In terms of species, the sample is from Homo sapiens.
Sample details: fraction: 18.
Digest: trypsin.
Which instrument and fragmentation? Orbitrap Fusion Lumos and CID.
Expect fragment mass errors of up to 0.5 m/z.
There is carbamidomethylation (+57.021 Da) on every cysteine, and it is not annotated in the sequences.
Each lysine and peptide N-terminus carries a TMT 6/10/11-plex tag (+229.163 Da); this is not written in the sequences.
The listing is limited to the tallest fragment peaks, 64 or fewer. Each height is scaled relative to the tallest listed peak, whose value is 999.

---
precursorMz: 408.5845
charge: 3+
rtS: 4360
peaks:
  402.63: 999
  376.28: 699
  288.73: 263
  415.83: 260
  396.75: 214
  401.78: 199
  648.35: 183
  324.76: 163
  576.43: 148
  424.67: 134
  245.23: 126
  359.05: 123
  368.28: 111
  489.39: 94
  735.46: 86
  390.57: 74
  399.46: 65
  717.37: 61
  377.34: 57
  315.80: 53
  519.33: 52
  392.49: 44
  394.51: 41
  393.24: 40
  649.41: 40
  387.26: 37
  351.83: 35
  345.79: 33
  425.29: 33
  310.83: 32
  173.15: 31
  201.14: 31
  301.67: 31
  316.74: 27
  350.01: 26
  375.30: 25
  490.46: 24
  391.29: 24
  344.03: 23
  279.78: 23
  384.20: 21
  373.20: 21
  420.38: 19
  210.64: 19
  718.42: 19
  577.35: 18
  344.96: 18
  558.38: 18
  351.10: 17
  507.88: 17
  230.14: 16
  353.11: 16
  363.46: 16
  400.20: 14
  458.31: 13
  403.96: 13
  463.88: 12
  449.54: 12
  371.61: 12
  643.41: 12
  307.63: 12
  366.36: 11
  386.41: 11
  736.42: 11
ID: DGSVFLK - 0.50; else DGSVFIK - 0.10
Observed mass: 1222.732 Da
Matched peaks (top candidate):
| m/z | ion |
|---|---|
| 245.23 | y(2)²⁺ or b(3)²⁺ |
| 368.28 | y(4)²⁺ or b(5)²⁺ |
| 376.28 | y(1) |
| 377.34 | y(1) M+1 |
| 384.20 | b(2)-H2O |
| 402.63 | p-H2O³⁺ |
| 415.83 | b(6)-H2O²⁺ |
| 424.67 | b(6)²⁺ |
| 489.39 | y(2) |
| 490.46 | y(2) M+1 |
| 735.46 | b(5) or y(4) |